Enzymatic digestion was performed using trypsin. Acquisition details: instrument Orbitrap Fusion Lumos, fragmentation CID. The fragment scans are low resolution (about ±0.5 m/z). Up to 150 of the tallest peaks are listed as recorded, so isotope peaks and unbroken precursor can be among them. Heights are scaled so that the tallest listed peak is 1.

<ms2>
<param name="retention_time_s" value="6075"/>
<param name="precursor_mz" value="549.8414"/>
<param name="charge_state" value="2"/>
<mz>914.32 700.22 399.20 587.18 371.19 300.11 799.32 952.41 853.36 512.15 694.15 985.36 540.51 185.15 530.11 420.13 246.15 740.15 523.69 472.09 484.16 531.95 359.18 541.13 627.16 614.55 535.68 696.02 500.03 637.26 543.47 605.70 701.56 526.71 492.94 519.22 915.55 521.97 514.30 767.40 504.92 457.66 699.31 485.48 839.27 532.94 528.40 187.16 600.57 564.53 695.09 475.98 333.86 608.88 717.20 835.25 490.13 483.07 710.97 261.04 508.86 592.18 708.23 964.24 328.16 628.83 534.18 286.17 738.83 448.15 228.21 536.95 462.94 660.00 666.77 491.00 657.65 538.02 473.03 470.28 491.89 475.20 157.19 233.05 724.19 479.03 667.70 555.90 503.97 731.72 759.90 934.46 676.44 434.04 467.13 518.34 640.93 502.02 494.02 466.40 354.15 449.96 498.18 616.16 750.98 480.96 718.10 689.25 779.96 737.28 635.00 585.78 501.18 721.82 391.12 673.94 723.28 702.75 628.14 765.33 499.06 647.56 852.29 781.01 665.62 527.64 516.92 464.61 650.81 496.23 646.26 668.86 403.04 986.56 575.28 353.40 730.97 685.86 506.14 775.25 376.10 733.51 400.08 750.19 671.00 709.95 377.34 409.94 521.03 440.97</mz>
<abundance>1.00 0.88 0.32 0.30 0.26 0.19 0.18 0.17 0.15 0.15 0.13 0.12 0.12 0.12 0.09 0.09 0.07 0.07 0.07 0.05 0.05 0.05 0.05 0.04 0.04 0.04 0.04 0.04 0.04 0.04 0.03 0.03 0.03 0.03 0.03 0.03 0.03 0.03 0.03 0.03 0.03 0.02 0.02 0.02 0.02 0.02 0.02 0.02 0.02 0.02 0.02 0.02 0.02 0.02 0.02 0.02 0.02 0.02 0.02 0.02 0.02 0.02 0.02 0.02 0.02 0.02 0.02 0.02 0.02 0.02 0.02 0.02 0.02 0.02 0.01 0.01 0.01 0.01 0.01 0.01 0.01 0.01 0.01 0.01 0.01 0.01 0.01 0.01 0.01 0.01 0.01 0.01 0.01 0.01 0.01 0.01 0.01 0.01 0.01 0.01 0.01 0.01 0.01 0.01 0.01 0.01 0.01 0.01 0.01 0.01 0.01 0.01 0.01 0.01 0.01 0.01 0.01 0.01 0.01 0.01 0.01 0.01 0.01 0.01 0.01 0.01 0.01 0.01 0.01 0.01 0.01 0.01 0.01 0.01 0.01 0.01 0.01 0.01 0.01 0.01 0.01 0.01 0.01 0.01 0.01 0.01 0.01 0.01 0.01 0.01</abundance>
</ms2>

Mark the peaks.
- y2 +VK, 246.15
- y3 +L, 359.18
- y4 +I, 472.09
- y5 +D, 587.18
- y6 +I, 700.22
- y7 +V, 799.32
- y8 +D, 914.32
- y8^2, 457.66
- y9 +A, 985.36
- b2 +LA, 185.15
- b3 +D, 300.11
- b4 +V, 399.20
- b5 +I, 512.15
- b6 +D, 627.16
- b7 +I, 740.15
- b8 +L, 853.36
- b9 +V, 952.41
- a4, 371.19
- precursor-18^2, 540.51
- b4+i, 400.08
- y4+i, 473.03
- b6+i, 628.14

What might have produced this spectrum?
LADVIDILVK
Confidence in the match: 0.99

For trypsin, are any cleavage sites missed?
Missed cleavages: none.

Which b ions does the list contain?
b2, b3, b4, b5, b6, b7, b8 and b9.

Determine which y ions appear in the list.
y2, y3, y4, y5, y6, y7, y8 and y9.

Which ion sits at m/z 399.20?
The identity of the m/z 399.20 peak is b4: the first 4 residues (LADV), charge 1+.